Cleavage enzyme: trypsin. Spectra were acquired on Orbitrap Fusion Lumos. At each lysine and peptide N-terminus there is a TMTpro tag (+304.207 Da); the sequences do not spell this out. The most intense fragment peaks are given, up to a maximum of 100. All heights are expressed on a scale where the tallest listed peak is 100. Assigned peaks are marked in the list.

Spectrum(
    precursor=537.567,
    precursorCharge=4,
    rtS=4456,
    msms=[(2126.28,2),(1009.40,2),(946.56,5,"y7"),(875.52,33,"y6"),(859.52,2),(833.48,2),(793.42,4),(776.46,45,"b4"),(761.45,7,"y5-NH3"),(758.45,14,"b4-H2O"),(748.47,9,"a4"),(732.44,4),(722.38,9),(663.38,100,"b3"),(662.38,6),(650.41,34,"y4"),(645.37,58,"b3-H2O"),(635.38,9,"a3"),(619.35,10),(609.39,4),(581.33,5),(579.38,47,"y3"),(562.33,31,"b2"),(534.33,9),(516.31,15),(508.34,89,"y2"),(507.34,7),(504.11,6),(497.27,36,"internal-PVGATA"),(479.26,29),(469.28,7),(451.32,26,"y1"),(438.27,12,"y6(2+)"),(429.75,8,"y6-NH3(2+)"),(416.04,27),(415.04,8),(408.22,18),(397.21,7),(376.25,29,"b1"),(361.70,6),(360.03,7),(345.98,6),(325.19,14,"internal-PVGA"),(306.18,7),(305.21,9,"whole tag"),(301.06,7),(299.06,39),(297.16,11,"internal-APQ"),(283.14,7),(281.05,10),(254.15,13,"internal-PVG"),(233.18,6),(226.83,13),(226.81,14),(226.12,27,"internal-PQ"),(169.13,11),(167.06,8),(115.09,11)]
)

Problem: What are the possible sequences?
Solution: AWTIPVGATAPQAAGK (0.99)

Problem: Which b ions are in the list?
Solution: b1, b2, b3 and b4.

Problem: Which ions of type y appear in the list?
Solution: y1, y2, y3, y4, y6 and y7.

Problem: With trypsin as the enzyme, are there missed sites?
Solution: It has none.

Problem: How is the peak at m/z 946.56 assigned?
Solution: It is y7 at m/z 946.56: the last 7 residues (APQAAGK), charge 1+.